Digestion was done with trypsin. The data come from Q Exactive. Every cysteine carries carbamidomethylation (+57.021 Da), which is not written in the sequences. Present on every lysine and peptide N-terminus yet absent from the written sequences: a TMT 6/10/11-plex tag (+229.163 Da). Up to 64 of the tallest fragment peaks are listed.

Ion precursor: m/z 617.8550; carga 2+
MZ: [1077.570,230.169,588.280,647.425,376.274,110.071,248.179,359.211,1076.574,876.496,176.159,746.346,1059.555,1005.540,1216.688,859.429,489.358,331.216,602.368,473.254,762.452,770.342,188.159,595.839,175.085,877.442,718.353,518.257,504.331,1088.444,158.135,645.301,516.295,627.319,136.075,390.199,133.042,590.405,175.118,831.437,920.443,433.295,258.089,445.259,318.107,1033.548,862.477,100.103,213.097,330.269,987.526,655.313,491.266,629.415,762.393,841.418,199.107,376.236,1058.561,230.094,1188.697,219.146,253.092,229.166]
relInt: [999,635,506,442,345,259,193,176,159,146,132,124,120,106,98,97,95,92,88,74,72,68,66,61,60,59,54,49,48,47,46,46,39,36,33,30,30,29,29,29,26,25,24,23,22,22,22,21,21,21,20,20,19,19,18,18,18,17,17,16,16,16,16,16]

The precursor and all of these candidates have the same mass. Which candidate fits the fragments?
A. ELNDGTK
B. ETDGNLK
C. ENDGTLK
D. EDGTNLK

ENDGTLK, candidate C. Matched b and y ions stand at 4 for A, 6 for B, 12 for C and 6 for D.

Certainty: 0.99
Peaks accounted for:
376.274	y1
489.358	y2
590.405	y3
647.425	y4
762.452	y5
876.496	y6
359.211	b1
473.254	b2
588.280	b3
645.301	b4
746.346	b5
859.429	b6
629.415	y4-H2O
841.418	b6-H2O
331.216	a1
445.259	a2
718.353	a5
831.437	a6
230.169	tag ion